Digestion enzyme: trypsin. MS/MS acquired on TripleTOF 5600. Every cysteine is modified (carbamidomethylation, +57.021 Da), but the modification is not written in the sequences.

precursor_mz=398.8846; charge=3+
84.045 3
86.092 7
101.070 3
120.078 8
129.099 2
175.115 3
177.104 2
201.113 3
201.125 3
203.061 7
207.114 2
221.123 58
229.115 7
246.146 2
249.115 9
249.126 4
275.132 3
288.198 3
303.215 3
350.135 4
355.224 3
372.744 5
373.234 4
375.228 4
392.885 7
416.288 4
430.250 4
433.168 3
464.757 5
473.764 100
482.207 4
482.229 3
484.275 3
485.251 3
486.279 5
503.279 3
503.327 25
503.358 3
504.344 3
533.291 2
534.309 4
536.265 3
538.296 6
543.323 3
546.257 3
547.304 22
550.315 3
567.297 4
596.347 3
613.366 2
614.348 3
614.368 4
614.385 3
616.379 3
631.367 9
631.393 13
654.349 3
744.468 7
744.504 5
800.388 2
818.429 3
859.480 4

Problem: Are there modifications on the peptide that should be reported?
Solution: No, nothing to report.

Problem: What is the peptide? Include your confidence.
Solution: TFSDLQSLRK
Confidence: 99%
Lower-ranked matches: none close

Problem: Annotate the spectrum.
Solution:
84.045,imm. Q-17
101.070,imm. Q
120.078,imm. F
201.125,internal SL
249.126,b2
303.215,y2
350.135,internal FSD
372.744,y6^2+
392.885,prec-18^3+
430.250,y7^2+
433.168,b4-18
464.757,y8-18^2+
473.764,y8^2+
503.327,y4
538.296,y9-18^2+
546.257,b5-18
547.304,y9^2+
613.366,y5-18
614.368,y5-17
631.393,y5
744.468,y6

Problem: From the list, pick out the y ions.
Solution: y2, y4, y5, y6, y7, y8 and y9.

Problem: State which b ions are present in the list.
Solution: b2.

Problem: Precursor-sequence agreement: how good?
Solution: Taking 398.8874 as the calculated m/z, the error equals -7.1 ppm.